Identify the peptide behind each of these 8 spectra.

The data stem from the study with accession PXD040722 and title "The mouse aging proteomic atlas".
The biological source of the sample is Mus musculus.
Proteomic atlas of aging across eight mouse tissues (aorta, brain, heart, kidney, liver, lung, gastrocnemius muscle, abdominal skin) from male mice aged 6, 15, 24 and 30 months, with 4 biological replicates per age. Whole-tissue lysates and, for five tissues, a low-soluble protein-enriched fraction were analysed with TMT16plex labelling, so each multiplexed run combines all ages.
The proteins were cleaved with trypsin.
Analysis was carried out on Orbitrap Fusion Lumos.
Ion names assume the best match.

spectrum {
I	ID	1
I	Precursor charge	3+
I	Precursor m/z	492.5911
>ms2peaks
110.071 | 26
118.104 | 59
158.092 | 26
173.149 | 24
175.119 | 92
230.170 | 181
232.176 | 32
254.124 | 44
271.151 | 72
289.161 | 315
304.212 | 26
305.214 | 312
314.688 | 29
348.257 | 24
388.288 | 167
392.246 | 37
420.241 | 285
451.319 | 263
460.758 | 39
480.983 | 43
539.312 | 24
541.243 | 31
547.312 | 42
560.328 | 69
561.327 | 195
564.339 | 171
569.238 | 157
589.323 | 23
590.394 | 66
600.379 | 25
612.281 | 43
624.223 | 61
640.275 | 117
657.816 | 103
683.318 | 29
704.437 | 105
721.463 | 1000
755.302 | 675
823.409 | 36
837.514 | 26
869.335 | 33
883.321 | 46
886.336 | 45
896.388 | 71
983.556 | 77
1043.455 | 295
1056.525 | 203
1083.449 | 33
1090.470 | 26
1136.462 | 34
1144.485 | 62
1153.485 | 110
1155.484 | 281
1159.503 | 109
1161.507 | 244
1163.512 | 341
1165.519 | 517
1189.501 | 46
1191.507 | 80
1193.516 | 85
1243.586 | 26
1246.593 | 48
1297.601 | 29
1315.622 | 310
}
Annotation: 451.319 y1 +K[+304.2071] | 304.212 y2^2+ +R | 721.463 y3 +N | 1056.525 y6 +C[+45.9877]AD | 420.241 b1 +[+304.2071]-D | 569.238 b2 +C[+45.9877] | 640.275 b3 +A | 755.302 b4 +D | 590.394 y2-NH3 | 704.437 y3-NH3 | 392.246 a1 | 541.243 a2 | 612.281 a3 | 305.214 tag ion
Call: [+304.2071]-DC[+45.9877]ADNRK[+304.2071]
Conf.: 0.90

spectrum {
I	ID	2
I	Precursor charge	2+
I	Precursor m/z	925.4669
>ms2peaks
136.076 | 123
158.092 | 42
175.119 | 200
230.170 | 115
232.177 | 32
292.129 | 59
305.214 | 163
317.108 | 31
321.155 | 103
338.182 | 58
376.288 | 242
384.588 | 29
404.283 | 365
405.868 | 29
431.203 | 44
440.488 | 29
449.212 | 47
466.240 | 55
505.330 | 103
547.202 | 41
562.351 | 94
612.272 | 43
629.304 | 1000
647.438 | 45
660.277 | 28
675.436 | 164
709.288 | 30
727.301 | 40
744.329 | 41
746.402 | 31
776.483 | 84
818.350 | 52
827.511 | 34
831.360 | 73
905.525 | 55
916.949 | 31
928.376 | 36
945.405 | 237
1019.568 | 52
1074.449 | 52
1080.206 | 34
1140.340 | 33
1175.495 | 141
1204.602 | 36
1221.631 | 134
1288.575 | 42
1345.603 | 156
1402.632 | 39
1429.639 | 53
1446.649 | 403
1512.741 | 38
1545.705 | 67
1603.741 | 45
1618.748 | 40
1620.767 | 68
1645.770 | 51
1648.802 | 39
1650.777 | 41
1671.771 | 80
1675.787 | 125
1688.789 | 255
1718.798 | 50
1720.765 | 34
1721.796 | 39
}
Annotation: 175.119 y1 +R | 338.182 y2 +Y | 466.240 y3 +Q | 629.304 y4 +Y | 744.329 y5 +D | 831.360 y6 +S | 945.405 y7 +N | 1074.449 y8 +E | 1175.495 y9 +T | 1288.575 y10 +L | 1345.603 y11 +G | 1446.649 y12 +T | 404.283 b1 +[+304.2071]-V | 505.330 b2 +T | 562.351 b3 +G | 675.436 b4 +L | 776.483 b5 +T | 905.525 b6 +E | 1019.568 b7 +N | 1221.631 b9 +SD | 1512.741 b11 +YQ | 158.092 y1-NH3 | 321.155 y2-NH3 | 449.212 y3-NH3 | 612.272 y4-NH3 | 727.301 y5-NH3 | 928.376 y7-NH3 | 1204.602 b9-NH3 | 376.288 a1 | 647.438 a4 | 916.949 parent-NH3^2+ | 292.129 internal YQ | 317.108 internal NSD | 136.076 imm(Y) | 305.214 tag ion
Call: [+304.2071]-VTGLTENSDYQYR
Conf.: 0.99

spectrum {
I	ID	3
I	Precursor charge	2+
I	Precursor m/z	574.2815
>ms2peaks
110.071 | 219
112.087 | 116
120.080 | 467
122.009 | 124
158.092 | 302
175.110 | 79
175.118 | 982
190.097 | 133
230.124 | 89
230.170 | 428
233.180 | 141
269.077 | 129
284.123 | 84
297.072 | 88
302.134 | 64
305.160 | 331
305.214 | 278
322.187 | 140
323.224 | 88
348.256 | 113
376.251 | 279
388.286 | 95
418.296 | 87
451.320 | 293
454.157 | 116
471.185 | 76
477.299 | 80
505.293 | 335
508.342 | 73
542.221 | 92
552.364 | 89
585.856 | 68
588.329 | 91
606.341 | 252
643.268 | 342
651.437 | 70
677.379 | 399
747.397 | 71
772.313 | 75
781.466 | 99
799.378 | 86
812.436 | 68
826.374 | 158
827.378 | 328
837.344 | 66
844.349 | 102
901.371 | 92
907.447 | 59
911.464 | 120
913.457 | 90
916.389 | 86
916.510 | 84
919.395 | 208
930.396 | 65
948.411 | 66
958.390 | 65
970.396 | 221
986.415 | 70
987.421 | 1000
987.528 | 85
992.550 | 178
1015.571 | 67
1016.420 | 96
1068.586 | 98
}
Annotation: 175.118 y1 +R | 322.187 y2 +F | 471.185 y3 +C[+45.9877] | 542.221 y4 +A | 643.268 y5 +T | 772.313 y6 +E | 376.251 b1 +[+304.2071]-A | 505.293 b2 +E | 606.341 b3 +T | 677.379 b4 +A | 826.374 b5 +C[+45.9877] | 158.092 y1-NH3 | 305.160 y2-NH3 | 454.157 y3-NH3 | 588.329 b3-H2O | 348.256 a1 | 477.299 a2 | 269.077 internal C[+45.9877]F-CO | 284.123 internal ETA-H2O | 297.072 internal C[+45.9877]F | 302.134 internal ETA | 112.087 imm(R-NH3) | 120.080 imm(F) | 305.214 tag ion
Call: [+304.2071]-AETAC[+45.9877]FR
Conf.: 0.90

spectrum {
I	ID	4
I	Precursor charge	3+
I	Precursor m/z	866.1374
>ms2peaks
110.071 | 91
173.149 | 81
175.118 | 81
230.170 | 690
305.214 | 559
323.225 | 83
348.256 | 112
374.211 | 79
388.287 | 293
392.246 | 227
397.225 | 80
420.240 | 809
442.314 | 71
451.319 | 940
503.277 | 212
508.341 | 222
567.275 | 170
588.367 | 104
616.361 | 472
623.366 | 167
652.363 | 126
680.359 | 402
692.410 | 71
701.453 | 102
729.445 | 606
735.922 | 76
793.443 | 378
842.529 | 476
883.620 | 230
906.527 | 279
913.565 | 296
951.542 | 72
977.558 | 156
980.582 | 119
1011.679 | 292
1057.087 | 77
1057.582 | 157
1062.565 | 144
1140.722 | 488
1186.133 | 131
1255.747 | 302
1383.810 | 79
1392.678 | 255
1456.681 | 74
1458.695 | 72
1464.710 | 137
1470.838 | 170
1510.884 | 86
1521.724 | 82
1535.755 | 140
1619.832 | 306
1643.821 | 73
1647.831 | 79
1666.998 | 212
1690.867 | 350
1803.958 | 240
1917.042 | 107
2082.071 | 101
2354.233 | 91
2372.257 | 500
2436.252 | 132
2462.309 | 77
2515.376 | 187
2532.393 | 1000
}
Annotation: 451.319 y1 +K[+304.2071] | 883.620 y2 +K[+304.2071] | 442.314 y2^2+ | 1011.679 y3 +Q | 1140.722 y4 +E | 1255.747 y5 +D | 1383.810 y6 +Q | 692.410 y6^2+ | 1470.838 y7 +S | 735.922 y7^2+ | 1619.832 y8 +C[+45.9877] | 1690.867 y9 +A | 1803.958 y10 +L | 1917.042 y11 +L | 420.240 b1 +[+304.2071]-D | 567.275 b2 +M[+15.9949] | 680.359 b3 +L | 793.443 b4 +L | 906.527 b5 +L | 977.558 b6 +A | 1456.681 b10 | 503.277 b2-CH4SO | 616.361 b3-CH4SO | 729.445 b4-CH4SO | 842.529 b5-CH4SO | 913.565 b6-CH4SO | 1062.565 b7-CH4SO | 1392.678 b10-CH4SO | 1521.724 b11-CH4SO | 2082.071 b13-CH4SO | 392.246 a1 | 652.363 a3 | 374.211 internal M[+15.9949]LL | 305.214 tag ion
Call: [+304.2071]-DM[+15.9949]LLLAC[+45.9877]SQDEQK[+304.2071]K[+304.2071]
Conf.: 0.90

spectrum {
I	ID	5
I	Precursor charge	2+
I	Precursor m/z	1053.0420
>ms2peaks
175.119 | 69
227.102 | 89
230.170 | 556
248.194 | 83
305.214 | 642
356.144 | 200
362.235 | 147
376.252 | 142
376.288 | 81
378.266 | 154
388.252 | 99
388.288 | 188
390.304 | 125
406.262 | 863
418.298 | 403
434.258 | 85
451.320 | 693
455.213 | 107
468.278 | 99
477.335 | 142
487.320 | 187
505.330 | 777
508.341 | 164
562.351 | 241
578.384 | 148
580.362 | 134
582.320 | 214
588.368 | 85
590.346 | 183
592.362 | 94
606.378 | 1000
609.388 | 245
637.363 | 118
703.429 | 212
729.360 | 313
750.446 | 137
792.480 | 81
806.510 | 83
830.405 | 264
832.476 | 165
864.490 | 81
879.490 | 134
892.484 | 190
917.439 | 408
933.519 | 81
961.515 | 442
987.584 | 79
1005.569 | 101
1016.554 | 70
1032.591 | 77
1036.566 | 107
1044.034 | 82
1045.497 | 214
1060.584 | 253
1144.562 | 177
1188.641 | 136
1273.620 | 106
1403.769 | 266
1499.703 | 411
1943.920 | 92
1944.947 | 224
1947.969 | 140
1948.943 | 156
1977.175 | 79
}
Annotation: 451.320 y1 +K[+304.2071] | 580.362 y2 +E | 729.360 y3 +C[+45.9877] | 830.405 y4 +T | 917.439 y5 +S | 1045.497 y6 +Q | 1144.562 y7 +V | 1499.703 y10 +PEE | 406.262 b1 +[+304.2071]-T | 505.330 b2 +V | 606.378 b3 +T | 703.429 b4 +P | 832.476 b5 +E | 961.515 b6 +E | 1060.584 b7 +V | 1188.641 b8 +Q | 562.351 y2-H2O | 487.320 b2-H2O | 588.368 b3-H2O | 378.266 a1 | 477.335 a2 | 578.384 a3 | 933.519 a6 | 1032.591 a7 | 1044.034 parent-H2O^2+ | 227.102 internal PE | 356.144 internal PEE | 455.213 internal PEEV | 305.214 tag ion
Call: [+304.2071]-TVTPEEVQSTC[+45.9877]EK[+304.2071]
Conf.: 0.90

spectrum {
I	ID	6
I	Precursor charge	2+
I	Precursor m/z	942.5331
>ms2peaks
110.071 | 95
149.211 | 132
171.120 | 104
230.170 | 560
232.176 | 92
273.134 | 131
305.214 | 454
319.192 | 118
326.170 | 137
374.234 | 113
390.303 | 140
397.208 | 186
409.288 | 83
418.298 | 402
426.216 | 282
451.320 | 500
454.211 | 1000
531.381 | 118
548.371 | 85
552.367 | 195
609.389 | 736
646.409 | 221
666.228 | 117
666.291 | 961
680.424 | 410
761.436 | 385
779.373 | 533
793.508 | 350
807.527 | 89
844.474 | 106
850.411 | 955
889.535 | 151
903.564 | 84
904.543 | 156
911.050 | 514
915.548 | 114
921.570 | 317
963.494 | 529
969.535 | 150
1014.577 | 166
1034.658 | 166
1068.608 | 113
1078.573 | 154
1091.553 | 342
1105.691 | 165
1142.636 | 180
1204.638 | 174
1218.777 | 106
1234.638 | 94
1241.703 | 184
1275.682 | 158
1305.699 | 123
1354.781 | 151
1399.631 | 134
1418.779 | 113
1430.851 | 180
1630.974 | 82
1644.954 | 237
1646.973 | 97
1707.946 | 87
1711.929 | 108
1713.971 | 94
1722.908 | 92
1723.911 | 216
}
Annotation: 451.320 y1 +K[+304.2071] | 552.367 y2 +T | 609.389 y3 +G | 680.424 y4 +A | 793.508 y5 +L | 921.570 y6 +Q | 1034.658 y7 +I | 1105.691 y8 +A | 1218.777 y9 +I | 1430.851 y11 +PD | 454.211 b1 +[+304.2071]-C[+45.9877] | 666.291 b3 +PD | 779.373 b4 +I | 850.411 b5 +A | 963.494 b6 +I | 1091.553 b7 +Q | 1204.638 b8 +L | 1275.682 b9 +A | 903.564 y6-H2O | 904.543 y6-NH3 | 426.216 a1 | 326.170 internal PDI | 397.208 internal PDIA | 305.214 tag ion
Call: [+304.2071]-C[+45.9877]PDIAIQLAGTK[+304.2071]
Conf.: 0.90

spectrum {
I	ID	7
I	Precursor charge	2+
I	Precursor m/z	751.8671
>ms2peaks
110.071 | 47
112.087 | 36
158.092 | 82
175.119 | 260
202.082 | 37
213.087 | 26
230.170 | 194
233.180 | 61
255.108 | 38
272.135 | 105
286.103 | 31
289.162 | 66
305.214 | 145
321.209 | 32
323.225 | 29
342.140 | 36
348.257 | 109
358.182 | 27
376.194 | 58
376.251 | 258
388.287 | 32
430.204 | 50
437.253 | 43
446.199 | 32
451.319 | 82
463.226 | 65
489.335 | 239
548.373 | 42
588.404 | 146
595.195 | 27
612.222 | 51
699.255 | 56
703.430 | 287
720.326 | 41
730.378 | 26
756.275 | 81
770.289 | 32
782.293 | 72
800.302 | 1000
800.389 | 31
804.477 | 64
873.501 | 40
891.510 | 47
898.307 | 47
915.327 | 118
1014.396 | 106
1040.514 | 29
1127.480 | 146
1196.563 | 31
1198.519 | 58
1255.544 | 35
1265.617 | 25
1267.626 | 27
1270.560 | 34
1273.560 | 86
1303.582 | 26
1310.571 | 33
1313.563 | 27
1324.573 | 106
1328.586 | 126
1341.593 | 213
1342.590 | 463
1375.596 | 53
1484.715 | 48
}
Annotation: 175.119 y1 +R | 289.162 y2 +N | 376.194 y3 +S | 463.226 y4 +S | 612.222 y5 +C[+45.9877] | 699.255 y6 +S | 800.302 y7 +T | 915.327 y8 +D | 1014.396 y9 +V | 1127.480 y10 +L | 376.251 b1 +[+304.2071]-A | 489.335 b2 +L | 588.404 b3 +V | 703.430 b4 +D | 804.477 b5 +T | 891.510 b6 +S | 1040.514 b7 +C[+45.9877] | 158.092 y1-NH3 | 272.135 y2-NH3 | 358.182 y3-H2O | 446.199 y4-NH3 | 595.195 y5-NH3 | 782.293 y7-H2O | 898.307 y8-NH3 | 873.501 b6-H2O | 1196.563 b9-H2O | 348.257 a1 | 202.082 internal SN | 112.087 imm(R-NH3) | 305.214 tag ion
Call: [+304.2071]-ALVDTSC[+45.9877]SSNR
Conf.: 0.90

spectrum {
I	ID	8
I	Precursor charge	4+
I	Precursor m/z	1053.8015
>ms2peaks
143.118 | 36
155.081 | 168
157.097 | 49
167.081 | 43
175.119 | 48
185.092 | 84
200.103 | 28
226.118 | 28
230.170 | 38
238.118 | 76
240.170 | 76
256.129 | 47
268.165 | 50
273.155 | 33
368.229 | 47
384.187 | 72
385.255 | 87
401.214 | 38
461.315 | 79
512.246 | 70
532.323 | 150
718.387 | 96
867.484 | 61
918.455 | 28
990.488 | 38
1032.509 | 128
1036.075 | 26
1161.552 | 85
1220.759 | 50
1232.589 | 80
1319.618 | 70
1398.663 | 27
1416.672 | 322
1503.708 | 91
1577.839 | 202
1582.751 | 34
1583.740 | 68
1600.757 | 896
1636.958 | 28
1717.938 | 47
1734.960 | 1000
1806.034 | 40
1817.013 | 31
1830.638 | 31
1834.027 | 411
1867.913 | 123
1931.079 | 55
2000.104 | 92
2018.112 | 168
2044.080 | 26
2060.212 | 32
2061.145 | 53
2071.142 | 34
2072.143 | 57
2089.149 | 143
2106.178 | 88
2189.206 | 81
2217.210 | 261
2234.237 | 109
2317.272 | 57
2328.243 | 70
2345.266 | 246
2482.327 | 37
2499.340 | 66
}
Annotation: 175.119 y1 +R | 385.255 y3 +PL | 532.323 y4 +F | 718.387 y6 +GE | 1032.509 y9 +NEA | 1161.552 y10 +E | 1232.589 y11 +A | 1319.618 y12 +S | 1416.672 y13 +P | 1503.708 y14 +S | 1600.757 y15 +P | 1867.913 y18 +PGI | 461.315 b1 +[+304.2071]-R | 1220.759 b5 | 1734.960 b11 | 1834.027 b12 +V | 1931.079 b13 +P | 2018.112 b14 +S | 2089.149 b15 +A | 2217.210 b16 +Q | 2345.266 b17 +Q | 2499.340 b19 +PG | 368.229 y3-NH3 | 1398.663 y13-H2O | 1582.751 y15-H2O | 1583.740 y15-NH3 | 1717.938 b11-NH3 | 1817.013 b12-NH3 | 2000.104 b14-H2O | 2071.142 b15-H2O | 1036.075 b15-H2O^2+ | 2328.243 b17-NH3 | 2482.327 b19-NH3 | 1806.034 a12 | 2061.145 a15 | 2189.206 a16 | 2317.272 a17 | 155.081 internal PG | 157.097 internal PS-CO | 167.081 internal PS-H2O | 185.092 internal PS | 200.103 internal AQ | 226.118 internal QP | 238.118 internal PSA-H2O | 256.129 internal PSA | 268.165 internal PGI | 384.187 internal PSAQ | 512.246 internal PSAQQ | 2072.143 b15-H2O iso1
Call: [+304.2071]-RPETK[+304.2071]PGSTGDVPSAQQPGIPSPSAENEAGEFPLR
Conf.: 0.99